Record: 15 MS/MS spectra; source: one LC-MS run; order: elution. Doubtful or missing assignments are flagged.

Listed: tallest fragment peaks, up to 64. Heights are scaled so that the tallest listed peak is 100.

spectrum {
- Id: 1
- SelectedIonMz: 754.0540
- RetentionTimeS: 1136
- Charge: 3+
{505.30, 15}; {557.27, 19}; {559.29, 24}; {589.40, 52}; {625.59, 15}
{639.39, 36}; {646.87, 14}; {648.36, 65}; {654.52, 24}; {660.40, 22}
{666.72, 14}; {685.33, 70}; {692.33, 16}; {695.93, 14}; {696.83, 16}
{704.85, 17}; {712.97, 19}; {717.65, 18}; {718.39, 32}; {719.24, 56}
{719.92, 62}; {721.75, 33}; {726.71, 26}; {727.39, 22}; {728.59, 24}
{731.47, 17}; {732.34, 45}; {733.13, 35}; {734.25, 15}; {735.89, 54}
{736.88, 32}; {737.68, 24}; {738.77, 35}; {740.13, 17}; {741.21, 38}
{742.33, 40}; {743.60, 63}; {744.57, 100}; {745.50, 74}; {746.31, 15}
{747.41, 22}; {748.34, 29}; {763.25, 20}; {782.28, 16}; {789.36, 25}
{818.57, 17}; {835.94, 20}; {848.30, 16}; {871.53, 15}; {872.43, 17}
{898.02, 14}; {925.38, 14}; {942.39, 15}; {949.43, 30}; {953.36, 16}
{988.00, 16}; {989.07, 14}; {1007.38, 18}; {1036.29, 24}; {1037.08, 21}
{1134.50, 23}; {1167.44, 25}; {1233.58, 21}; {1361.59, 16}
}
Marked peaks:
  925.38 y8
  988.00 y18++
  557.27 b5
  782.28 b7
  1007.38 b9
  718.39 b13++
  942.39 b17++
Rank 1: HM[+15.9949]NSAPQKPTLITQATFTEK at M+1
Conf.: tentative

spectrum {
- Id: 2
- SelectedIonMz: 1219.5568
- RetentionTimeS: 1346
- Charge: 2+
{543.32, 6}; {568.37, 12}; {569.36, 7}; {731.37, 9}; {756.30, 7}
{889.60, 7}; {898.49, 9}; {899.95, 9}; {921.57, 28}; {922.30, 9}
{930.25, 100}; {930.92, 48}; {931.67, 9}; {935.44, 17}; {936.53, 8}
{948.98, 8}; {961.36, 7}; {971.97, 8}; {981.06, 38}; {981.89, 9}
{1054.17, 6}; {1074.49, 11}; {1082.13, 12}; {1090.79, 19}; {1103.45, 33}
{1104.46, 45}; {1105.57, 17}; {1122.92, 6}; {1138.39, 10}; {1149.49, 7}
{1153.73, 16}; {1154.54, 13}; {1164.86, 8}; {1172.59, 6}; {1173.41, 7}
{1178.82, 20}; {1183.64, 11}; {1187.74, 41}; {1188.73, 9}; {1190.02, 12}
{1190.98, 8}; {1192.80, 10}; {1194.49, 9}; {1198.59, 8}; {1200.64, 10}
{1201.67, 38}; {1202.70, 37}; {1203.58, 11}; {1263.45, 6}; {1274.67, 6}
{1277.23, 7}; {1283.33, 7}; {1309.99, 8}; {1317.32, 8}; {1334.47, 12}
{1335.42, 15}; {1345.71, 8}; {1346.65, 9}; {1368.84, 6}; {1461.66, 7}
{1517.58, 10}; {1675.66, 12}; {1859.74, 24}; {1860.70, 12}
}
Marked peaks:
  568.37 y6
  731.37 y7
  935.44 y9
  1103.45 y11
  1346.65 y13
  1517.58 y15
  1675.66 y17
  1859.74 y19
  930.25 y19++
  981.06 y20++
  1335.42 b13
  921.57 y19-H2O++
  971.97 y20-H2O++
  1082.13 y22-H2O++
  961.36 b10-NH3
  1074.49 b11-H2O
  1317.32 b13-H2O
  936.53 y9 M+1
  1860.70 y19 M+1
Rank 1: EQGYTPSGTGNQN[+0.9840]PAGM[+15.9949]YPVAGPK
Conf.: fair

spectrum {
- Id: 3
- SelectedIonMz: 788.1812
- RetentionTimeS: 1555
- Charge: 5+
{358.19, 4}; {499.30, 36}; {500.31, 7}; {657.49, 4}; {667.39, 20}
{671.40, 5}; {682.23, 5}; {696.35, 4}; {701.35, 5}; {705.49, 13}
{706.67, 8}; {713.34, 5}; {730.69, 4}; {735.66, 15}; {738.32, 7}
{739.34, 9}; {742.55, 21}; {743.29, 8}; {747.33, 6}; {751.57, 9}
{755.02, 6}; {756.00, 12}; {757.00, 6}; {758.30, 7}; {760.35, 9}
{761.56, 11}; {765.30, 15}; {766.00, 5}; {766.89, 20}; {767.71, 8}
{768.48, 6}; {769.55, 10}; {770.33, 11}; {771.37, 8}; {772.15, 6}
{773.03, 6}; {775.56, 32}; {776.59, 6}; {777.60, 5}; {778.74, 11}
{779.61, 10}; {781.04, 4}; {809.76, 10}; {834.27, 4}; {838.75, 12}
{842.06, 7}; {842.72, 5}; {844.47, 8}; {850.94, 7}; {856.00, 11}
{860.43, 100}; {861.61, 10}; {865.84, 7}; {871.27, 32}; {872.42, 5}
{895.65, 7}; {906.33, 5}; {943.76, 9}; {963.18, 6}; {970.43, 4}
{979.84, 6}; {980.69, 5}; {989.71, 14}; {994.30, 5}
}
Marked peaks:
  499.30 y4
  701.35 y6
  871.27 y8
  358.19 b3
  735.66 b14++
  844.47 b7-NH3
  500.31 y4 M+1
  872.42 y8 M+1
Rank 1: DELVKFEAGQSHAGVVQYSHNQM[+15.9949]QEHVGLSDPNIR at M+1
Conf.: good
Molecular formula: C168H259N51O57S
Cleavages seen: 5 of 34
Species: Equus caballus
Order not shown by the fragments: D1-L3, V4-G14, V15-V27, G28-L29, S30-D31, P32-R35

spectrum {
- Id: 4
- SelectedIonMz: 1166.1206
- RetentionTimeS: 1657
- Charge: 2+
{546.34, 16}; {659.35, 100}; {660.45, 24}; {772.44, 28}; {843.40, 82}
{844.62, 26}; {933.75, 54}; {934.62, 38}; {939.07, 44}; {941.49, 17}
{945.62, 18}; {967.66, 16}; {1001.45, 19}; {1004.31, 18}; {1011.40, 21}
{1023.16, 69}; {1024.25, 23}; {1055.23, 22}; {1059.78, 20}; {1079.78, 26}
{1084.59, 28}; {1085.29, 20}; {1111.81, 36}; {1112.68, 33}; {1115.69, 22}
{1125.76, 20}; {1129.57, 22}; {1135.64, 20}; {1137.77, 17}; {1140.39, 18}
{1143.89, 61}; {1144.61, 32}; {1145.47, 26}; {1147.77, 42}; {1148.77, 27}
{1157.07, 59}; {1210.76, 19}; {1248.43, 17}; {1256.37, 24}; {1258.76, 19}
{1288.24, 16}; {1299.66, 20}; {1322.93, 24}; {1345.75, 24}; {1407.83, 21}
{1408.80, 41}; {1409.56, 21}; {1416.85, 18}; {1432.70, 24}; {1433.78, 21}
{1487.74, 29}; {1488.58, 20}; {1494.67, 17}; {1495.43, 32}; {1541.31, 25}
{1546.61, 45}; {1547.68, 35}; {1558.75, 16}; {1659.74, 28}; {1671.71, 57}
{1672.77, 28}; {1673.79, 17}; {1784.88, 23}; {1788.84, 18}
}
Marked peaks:
  546.34 y4
  659.35 y5
  772.44 y6
  843.40 y7
  1144.61 y10
  1258.76 y11
  1345.75 y12
  1432.70 y13
  1546.61 y14
  1659.74 y15
  1023.16 y18++
  1079.78 y19++
  1487.74 b14
  1558.75 b15
  1671.71 b16
  1784.88 b17
  967.66 b9-H2O
  660.45 y5 M+1
  1145.47 y10 M+1
  1433.78 y13 M+1
  1488.58 b14 M+1
  1547.68 y14 M+1
  1672.77 b16 M+1
Rank 1: TAIKEQLNSSNSTIAILQNER at M+1
Conf.: firm
Molecular formula: C97H168N30O36
Cleavages seen: 12 of 20
Order not shown by the fragments: T1-A2, K4-Q6, S12-I14, Q18-R21

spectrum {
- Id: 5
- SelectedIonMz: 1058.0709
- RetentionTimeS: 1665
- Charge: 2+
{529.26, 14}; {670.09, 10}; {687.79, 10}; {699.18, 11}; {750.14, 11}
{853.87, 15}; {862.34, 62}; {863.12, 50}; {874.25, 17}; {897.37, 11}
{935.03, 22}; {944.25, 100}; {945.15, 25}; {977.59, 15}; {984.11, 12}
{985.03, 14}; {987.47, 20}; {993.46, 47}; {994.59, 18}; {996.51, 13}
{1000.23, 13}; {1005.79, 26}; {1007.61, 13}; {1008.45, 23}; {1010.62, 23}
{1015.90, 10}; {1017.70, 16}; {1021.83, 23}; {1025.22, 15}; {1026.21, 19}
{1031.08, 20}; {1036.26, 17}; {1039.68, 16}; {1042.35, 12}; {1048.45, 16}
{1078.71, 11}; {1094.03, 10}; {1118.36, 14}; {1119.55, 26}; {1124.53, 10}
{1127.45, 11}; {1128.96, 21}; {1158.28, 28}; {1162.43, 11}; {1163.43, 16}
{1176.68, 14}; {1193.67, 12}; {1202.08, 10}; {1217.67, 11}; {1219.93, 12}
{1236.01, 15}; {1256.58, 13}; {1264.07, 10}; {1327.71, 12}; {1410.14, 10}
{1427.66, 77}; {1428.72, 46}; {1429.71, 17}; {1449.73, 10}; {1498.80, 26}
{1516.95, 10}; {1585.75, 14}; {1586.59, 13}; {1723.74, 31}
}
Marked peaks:
  529.26 y5
  987.47 y10
  1118.36 y11
  1217.67 y12
  1427.66 y14
  1498.80 y15
  750.14 y15++
  1723.74 y17
  862.34 y17++
  944.25 y18++
  897.37 b8
  996.51 b9
  1127.45 b10
  1585.75 b15
  935.03 b18++ or y18-H2O++
  1048.45 precursor-H2O++
  1428.72 y14 M+1
  1586.59 b15 M+1
Rank 1: VKYPQAPIVMGNTSVGPEVK at M+1
Conf.: firm
Molecular formula: C95H156N24O28S
Cleavages seen: 8 of 19
Order not shown by the fragments: V1-K2, P4-Q5, P7-I8, G11-V15, G16-K20

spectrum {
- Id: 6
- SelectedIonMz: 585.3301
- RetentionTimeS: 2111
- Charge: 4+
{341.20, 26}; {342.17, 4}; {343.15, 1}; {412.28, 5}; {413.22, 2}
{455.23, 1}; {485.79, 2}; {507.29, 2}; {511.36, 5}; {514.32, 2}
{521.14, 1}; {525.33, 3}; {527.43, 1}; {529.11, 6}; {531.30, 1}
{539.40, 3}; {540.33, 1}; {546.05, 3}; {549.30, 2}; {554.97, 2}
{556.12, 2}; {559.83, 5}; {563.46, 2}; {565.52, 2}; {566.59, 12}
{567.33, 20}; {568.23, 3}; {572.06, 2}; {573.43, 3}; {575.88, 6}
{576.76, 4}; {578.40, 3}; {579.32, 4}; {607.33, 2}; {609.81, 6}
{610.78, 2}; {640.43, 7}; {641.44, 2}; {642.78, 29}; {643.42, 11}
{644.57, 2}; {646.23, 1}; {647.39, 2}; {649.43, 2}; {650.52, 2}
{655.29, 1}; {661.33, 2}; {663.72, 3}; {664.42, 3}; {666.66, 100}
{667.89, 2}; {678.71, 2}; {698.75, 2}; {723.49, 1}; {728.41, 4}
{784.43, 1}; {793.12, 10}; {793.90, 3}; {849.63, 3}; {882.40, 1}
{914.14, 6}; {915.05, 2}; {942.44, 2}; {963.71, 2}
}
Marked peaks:
  341.20 y3
  412.28 y4
  511.36 y5
  640.43 y6
  579.32 b5
  728.41 b14++
  793.12 b15++
  849.63 b16++
  566.59 b16+++
  914.14 b17++
  963.71 b18++
  642.78 b18+++
  666.66 b19+++
  413.22 y4 M+1
  641.44 y6 M+1
Rank 1: AAIHWKPGAPLAIEEIEVAPPK at M+1
Conf.: firm
Molecular formula: C110H173N27O29
Cleavages seen: 7 of 21
Species: Equus caballus
Order not shown by the fragments: A1-W5, K6-E14, P20-K22

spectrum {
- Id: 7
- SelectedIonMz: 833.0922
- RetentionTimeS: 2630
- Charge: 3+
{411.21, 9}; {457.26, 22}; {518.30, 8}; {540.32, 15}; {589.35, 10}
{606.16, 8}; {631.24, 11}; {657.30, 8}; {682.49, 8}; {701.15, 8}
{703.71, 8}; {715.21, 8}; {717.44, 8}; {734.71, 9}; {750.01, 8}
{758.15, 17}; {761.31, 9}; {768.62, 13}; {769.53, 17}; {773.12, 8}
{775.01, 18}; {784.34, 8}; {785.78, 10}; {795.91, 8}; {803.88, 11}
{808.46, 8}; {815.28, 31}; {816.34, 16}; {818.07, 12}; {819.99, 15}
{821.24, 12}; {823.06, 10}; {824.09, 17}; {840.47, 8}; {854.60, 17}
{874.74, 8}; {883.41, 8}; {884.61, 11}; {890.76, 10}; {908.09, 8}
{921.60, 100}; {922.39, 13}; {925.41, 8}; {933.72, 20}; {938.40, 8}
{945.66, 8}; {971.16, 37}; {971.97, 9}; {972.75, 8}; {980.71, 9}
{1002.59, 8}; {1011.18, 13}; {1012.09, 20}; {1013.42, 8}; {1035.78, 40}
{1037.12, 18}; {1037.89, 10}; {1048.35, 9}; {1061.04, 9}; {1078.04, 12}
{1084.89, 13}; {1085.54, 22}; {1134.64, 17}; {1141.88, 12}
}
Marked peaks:
  606.16 y5
  769.53 y13++
  883.41 y15++
  933.72 y16++
  1141.88 y20++
  631.24 b6
  758.15 b14++
  1002.59 y18-H2O++
  457.26 b4-H2O
  980.71 b18-H2O++
Rank 1: TLFLGVTNLQADQIQM[+15.9949]TSLC[+57.0215]AR at M+1
Conf.: speculative

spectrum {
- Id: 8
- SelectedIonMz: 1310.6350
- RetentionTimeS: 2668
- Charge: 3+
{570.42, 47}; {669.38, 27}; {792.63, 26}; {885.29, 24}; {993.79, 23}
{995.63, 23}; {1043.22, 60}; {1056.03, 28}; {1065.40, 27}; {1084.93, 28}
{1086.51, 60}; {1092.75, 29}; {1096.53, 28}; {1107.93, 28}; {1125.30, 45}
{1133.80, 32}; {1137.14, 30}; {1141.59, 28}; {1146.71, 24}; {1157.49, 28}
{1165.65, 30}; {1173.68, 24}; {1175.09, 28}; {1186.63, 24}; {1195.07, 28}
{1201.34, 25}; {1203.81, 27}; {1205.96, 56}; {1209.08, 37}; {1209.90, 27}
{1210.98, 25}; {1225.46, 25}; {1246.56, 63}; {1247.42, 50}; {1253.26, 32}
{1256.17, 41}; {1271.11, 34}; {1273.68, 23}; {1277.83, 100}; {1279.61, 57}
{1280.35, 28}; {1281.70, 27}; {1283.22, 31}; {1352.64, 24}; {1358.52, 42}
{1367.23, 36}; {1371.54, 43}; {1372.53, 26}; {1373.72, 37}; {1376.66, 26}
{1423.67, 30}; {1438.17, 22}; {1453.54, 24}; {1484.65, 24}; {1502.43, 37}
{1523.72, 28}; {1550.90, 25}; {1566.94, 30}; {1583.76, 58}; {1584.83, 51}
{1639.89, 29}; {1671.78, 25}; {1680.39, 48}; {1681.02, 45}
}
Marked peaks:
  1502.43 y29++
  1084.93 b19++
  1484.65 b28++
  1453.54 b12-NH3 or y28++
Rank 1: KC[+57.0215]PDYTC[+57.0215]PITFSSPADITILLDGSASVGSHNFDITK at M+2
Conf.: tentative
Not ruled out: KC[+57.0215]PDYTC[+57.0215]PITFSSPADITILLDGSASVGSHN[+0.9840]FDITK at M+1 - speculative
A deamidated peptide is hard to tell from a heavier isotope of the unmodified one.

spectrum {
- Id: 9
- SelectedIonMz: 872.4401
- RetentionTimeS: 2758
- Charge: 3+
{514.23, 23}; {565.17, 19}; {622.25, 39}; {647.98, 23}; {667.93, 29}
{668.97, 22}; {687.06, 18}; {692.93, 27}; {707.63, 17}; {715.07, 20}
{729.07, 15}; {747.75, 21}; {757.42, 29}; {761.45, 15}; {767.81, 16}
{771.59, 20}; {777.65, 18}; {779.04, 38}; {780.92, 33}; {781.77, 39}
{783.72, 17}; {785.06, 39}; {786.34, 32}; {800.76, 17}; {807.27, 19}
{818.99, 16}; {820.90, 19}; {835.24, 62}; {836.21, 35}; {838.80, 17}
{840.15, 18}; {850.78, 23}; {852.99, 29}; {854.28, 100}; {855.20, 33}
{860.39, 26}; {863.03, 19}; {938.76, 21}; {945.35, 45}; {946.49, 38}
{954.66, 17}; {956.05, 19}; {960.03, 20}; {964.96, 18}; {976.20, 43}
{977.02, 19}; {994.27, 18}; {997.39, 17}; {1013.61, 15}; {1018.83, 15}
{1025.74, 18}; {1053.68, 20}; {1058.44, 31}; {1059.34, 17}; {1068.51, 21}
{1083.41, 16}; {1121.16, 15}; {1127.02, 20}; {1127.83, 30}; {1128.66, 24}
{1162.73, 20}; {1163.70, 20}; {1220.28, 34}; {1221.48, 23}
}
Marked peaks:
  565.17 y5
  622.25 y6
  785.06 y7
  945.35 y8
  1058.44 y9
  1127.83 y20++
  729.07 b13++
  835.24 b15++
  1053.68 b19++
  1127.02 b20++
  1162.73 b21++
  1220.28 b22++
  1059.34 y9 M+1
Rank 1: VLFKPGTTQIEELVLC[+57.0215]YGGM[+15.9949]ADR at M+2
Conf.: good
Molecular formula: C115H185N29O36S2
Cleavages seen: 11 of 22
Order not shown by the fragments: V1-F3, K4-L13

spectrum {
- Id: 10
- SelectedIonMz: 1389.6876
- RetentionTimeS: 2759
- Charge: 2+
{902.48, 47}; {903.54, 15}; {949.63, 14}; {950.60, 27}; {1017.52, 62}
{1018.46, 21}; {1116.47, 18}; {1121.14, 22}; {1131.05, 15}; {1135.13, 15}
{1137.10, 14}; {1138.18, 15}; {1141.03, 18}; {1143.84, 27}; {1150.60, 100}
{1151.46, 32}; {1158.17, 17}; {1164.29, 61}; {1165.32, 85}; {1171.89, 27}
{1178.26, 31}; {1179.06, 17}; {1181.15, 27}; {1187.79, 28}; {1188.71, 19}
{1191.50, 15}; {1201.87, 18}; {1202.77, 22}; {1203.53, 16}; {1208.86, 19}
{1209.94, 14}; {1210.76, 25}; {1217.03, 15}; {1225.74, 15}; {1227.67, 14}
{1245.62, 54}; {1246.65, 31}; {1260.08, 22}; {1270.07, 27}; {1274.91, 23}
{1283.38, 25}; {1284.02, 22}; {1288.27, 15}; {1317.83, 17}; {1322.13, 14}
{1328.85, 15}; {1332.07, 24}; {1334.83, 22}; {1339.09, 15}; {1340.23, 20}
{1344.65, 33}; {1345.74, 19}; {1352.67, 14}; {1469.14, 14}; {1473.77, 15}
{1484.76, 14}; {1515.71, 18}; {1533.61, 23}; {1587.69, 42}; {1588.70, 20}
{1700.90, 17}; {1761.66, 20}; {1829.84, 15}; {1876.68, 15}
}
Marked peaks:
  902.48 y8
  1017.52 y9
  1116.47 y10
  1245.62 y11
  1344.65 y12
  1473.77 y13
  1587.69 y14
  1700.90 y15
  1829.84 y16
  1191.50 b11
  1533.61 b14
  1761.66 b16
  1876.68 b17
  1515.71 b14-H2O
  903.54 y8 M+1
  1018.46 y9 M+1
  1246.65 y11 M+1
  1345.74 y12 M+1
  1588.70 y14 M+1
Rank 1: IVYNN[+0.9840]ADGTEINEVEVDPVTTFPLK
Conf.: tentative
Not ruled out: IVYN[+0.9840]NADGTEINEVEVDPVTTFPLK - tentative
The fragments leave the site open.
Species: Equus caballus

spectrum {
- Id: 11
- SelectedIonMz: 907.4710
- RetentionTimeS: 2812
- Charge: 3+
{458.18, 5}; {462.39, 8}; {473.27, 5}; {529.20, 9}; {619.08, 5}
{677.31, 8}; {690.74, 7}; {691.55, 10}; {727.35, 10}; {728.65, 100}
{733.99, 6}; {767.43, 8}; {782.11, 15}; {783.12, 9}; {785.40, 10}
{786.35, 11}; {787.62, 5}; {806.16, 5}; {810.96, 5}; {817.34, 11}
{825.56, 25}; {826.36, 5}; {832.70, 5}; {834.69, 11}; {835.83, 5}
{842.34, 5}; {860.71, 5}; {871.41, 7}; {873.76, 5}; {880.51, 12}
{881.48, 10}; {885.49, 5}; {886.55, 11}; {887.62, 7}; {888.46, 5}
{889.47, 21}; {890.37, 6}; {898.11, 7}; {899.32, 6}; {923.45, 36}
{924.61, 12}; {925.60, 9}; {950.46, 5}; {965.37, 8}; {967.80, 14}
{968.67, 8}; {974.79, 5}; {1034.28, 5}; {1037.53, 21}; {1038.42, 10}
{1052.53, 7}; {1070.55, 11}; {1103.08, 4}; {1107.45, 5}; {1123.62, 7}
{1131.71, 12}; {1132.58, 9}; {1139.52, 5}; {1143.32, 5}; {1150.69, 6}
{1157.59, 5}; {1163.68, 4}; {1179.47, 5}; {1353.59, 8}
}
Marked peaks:
  727.35 y7
  923.45 y9
  462.39 y9++
  1037.53 y10
  1150.69 y11
  677.31 y13++
  782.11 y15++
  825.56 y16++
  967.80 y19++
  1103.08 y22++
  1131.71 y23++
  458.18 b5
  1070.55 b12
  1157.59 b13
  767.43 b9-H2O
  880.51 b10-H2O
  1052.53 b12-H2O
  1139.52 b13-H2O
  785.40 b9 or b17++
  924.61 y9 M+1
  1038.42 y10 M+1
Rank 1: SVASIGGNVITASPISDLNPVFM[+15.9949]ASGAK at M+1
Conf.: good
Molecular formula: C118H195N31O40S
Cleavages seen: 10 of 27
Species: Equus caballus
Order not shown by the fragments: S1-I5, G7-V9, I10-A12, P14-I15, S16-D17, P20-V21, F22-K28

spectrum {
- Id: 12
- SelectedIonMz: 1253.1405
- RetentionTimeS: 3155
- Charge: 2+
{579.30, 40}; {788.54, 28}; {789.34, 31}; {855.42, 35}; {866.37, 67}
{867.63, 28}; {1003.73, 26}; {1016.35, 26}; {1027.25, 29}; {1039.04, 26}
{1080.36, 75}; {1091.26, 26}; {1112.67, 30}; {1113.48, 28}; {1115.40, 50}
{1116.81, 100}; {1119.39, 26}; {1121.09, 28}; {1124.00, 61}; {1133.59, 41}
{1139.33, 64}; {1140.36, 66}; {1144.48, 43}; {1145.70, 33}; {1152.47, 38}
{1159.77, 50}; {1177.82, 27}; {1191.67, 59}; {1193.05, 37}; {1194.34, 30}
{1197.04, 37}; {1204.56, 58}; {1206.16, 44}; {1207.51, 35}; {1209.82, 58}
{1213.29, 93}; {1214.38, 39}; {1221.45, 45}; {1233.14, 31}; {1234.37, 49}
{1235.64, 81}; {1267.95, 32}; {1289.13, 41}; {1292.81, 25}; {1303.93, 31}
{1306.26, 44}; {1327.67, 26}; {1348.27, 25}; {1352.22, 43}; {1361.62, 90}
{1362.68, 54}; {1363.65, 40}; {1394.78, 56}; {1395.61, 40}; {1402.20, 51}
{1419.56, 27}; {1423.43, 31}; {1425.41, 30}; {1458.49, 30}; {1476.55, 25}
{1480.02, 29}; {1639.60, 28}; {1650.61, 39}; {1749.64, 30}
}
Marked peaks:
  579.30 y5
  866.37 y7
  1080.36 y9
  1361.62 y12
  1476.55 y13
  1650.61 y15
  1749.64 y16
  855.42 b7
  1144.48 b10
  1639.60 b15
  1362.68 y12 M+1
Rank 1: LLLQC[+57.0215]QVSSDPLATITWM[+15.9949]LN[+0.9840]GK
Conf.: fair

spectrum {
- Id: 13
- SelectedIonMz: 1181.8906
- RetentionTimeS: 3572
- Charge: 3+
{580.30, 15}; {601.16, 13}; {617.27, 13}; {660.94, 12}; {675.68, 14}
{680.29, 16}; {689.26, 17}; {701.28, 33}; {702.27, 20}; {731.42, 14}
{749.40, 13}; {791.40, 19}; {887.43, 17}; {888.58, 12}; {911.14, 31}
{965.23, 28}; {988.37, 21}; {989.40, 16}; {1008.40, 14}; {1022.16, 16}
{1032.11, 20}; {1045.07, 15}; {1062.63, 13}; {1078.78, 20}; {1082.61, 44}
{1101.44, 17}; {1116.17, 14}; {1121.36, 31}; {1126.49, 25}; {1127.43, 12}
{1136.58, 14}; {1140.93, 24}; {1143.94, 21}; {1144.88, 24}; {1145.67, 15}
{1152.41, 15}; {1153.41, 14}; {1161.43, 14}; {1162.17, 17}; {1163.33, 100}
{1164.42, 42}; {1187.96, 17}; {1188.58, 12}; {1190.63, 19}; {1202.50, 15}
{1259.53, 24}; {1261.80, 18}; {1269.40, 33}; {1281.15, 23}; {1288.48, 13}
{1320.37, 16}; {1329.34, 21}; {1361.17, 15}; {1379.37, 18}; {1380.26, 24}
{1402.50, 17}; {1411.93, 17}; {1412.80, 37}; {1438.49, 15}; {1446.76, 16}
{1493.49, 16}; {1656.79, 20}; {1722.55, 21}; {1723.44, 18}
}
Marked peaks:
  701.28 y7
  887.43 y8
  988.37 y9
  1101.44 y10
  1202.50 y11
  1402.50 y13
  911.14 y17++
  1082.61 y20++
  1493.49 y26++
  1379.37 b12
  1722.55 b15
  1121.36 b20++
  1162.17 b21-H2O++
  1269.40 b23-H2O++
  1723.44 b15 M+1
Rank 1: DLGDGVYGFEYYPM[+15.9949]VPGTYTVTITWGGQNIGR at M+1
Conf.: fair
Not ruled out: DLGDGVYGFEYYP[+15.9949]MVPGTYTVTITWGGQNIGR at M+1 - speculative
The fragments leave the site open.
Species: Equus caballus

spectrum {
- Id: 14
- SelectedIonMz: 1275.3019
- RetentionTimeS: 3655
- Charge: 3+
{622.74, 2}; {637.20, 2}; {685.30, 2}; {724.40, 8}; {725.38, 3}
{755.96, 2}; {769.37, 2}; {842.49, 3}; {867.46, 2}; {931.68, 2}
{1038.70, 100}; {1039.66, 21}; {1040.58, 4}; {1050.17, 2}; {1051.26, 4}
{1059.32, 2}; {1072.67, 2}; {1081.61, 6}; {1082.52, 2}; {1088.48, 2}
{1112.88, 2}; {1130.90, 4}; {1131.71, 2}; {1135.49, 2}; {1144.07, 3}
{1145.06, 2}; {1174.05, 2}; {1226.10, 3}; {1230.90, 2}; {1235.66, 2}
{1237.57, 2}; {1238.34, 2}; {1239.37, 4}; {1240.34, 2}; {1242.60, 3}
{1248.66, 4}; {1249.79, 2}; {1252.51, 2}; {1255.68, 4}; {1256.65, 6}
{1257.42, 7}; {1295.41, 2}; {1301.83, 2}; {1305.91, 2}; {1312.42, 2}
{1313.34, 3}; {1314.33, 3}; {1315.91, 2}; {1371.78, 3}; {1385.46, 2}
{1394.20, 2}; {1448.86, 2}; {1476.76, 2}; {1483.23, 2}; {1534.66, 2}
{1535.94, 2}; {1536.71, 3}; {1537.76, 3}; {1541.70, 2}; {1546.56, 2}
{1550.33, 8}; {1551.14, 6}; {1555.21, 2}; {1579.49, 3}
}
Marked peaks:
  724.40 y6
  1081.61 y9
  1536.71 y13
  931.68 y16++
  1313.34 y22++
  1144.07 b20++
  1371.78 b24++
  1550.33 b27++
  725.38 y6 M+1
  1082.52 y9 M+1
  1537.76 y13 M+1
Rank 1: DHTVTLSPSLFNPEEFM[+15.9949]PLDPTQEPIFPPELLR at M+1
Conf.: speculative
Not ruled out: DHTVTLSPSLFNPEEFM[+15.9949]PLDPTQ[+0.9840]EPIFPPELLR - speculative

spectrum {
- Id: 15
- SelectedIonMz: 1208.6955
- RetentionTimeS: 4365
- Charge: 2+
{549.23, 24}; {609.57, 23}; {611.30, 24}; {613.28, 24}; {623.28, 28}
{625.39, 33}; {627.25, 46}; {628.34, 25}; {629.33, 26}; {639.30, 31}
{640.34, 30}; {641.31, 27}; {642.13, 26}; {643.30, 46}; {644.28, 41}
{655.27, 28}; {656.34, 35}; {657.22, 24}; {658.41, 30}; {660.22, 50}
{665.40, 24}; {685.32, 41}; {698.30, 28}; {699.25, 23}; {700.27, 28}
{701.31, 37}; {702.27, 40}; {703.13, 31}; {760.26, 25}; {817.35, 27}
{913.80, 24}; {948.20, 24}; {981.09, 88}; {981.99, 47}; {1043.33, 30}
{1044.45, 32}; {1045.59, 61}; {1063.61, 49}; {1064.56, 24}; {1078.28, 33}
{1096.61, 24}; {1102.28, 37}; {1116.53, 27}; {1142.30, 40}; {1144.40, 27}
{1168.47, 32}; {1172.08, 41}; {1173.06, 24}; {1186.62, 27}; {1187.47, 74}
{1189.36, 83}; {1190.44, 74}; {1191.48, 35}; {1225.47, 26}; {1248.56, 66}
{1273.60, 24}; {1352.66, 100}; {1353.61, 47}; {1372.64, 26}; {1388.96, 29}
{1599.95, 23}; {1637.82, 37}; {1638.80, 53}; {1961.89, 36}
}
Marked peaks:
  1043.33 y9
  1352.66 y12
  1637.82 y15
  981.09 y18++
  1102.28 y20++
  665.40 b6
  1063.61 b10
  1273.60 b12
  1372.64 b13
  1599.95 b16
  760.26 b7-H2O
  817.35 b8-H2O
  1045.59 b10-H2O or y19++
  1064.56 b10 M+1
  1353.61 y12 M+1
Rank 1: VILEPLIGDLPIVGAVSM[+15.9949]FFIR at M+1
Conf.: good
Molecular formula: C115H187N25O29S
Cleavages seen: 8 of 21
Species: Equus caballus
Order not shown by the fragments: V1-I2, L3-E4, P5-L6, G8-L10, P11-I12, G14-V16, S17-R22

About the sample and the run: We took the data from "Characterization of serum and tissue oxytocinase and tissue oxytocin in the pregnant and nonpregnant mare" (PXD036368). Organism(s): Equus caballus. Tissue homogenized in RIPA buffer, SDS-PAGE, gel bands excised, in-gel trypsin digestion; nanoLC on PepMap C18 with a 60 min gradient, Orbitrap Fusion positive mode, DDA with CID ion-trap MS/MS. Peptides were generated by digestion with trypsin. Data acquired on Orbitrap Fusion. Fragment masses are of low resolution, good to about 0.5 m/z.